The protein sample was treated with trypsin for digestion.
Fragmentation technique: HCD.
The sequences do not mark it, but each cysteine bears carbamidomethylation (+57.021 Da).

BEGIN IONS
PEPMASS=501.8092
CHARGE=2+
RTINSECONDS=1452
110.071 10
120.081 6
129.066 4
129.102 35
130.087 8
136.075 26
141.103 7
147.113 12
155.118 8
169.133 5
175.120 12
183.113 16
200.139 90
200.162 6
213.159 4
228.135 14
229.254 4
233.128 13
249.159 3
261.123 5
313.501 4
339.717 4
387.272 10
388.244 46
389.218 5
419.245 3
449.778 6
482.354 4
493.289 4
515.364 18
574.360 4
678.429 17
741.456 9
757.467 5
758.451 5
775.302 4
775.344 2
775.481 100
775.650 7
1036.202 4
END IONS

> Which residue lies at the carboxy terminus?
R, that is, arginine.

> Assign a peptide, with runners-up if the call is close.
NLPYKIVR
Confidence in the match: almost certain

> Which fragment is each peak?
y6 775.481 | a2 200.139 | y6(2+) 388.244 | imm. Y 136.075 | y4 515.364 | y5 678.429 | b2 228.135 | PY-28 internal 233.128 | y1 175.120 | y3 387.272 | y6-17 758.451 | PYK internal 389.218 | PY internal 261.123 | IV internal 213.159 | prec-17(2+) 493.289 | y5(2+) 339.717

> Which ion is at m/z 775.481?
That's y6 at m/z 775.481, in other words the last 6 residues (PYKIVR), charge 1+.

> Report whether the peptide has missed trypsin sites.
1 missed: after K5.

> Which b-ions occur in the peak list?
b2.

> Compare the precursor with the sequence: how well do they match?
The theoretical m/z is 501.8084, which gives an error of +1.6 ppm.